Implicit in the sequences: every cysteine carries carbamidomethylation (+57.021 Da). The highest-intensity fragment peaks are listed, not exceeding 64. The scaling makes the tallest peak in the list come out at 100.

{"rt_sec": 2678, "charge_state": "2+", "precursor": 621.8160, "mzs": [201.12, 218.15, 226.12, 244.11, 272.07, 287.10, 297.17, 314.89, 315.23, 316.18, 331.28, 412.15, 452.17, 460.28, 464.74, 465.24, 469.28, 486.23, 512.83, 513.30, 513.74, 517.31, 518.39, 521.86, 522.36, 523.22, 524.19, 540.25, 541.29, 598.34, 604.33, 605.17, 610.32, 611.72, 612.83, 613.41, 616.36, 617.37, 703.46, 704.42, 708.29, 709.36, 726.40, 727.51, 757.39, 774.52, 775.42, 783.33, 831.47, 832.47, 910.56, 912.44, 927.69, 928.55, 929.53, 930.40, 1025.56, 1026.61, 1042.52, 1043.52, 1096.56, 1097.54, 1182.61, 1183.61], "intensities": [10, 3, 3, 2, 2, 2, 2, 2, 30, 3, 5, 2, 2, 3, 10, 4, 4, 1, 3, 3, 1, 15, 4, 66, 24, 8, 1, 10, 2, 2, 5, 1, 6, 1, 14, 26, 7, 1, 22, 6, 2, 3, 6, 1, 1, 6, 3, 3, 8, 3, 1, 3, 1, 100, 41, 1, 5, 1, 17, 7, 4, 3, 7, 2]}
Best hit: AENPGASVGEIAK (99%)
Calculated mass: 1241.6252 Da; Mass error: -6.2 ppm; Intensity explained: 80%; Backbone bonds with an ion: 11 of 12; From protein: HMG box domain-containing protein (AB1Y20_011302, A0AB34INW2); Neutral mass: 1241.617 Da; Residues whose order the peaks leave open: A1-E2
Fragment ions:
  218.15 y_2
  331.28 y_3
  460.28 y_4
  517.31 y_5
  616.36 y_6
  703.46 y_7
  774.52 y_8
  831.47 y_9
  928.55 y_10
  464.74 y_10^2
  1042.52 y_11
  521.86 y_11^2
  201.12 b_2
  315.23 b_3
  412.15 b_4
  469.28 b_5
  540.25 b_6
  726.40 b_8
  783.33 b_9
  912.44 b_10
  1096.56 b_12
  910.56 y_10-18
  512.83 y_11-18^2
  297.17 b_3-18
  452.17 b_5-17
  610.32 b_7-17
  708.29 b_8-18
  709.36 b_8-17
  287.10 a_3
  612.83 p-18^2
  518.39 y_5 13C
  541.29 b_6 13C
  617.37 y_6 13C
  704.42 y_7 13C
  727.51 b_8 13C
  775.42 y_8 13C
  832.47 y_9 13C
  929.53 y_10 13C
  1043.52 y_11 13C
  1097.54 b_12 13C

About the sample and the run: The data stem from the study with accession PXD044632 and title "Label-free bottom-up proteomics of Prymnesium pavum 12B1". The analysed material came from Prymnesium parvum. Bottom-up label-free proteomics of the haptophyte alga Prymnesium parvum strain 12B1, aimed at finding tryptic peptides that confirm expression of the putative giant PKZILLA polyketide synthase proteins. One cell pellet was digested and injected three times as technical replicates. Sample conditions: strain: 12B1; material: lyophilized cell pellet; extract: tryptic peptides (urea/SDS lysate). Enzyme: trypsin. Fragmentation: CID; instrument: Orbitrap Fusion. Fragment tolerance: 0.5 m/z.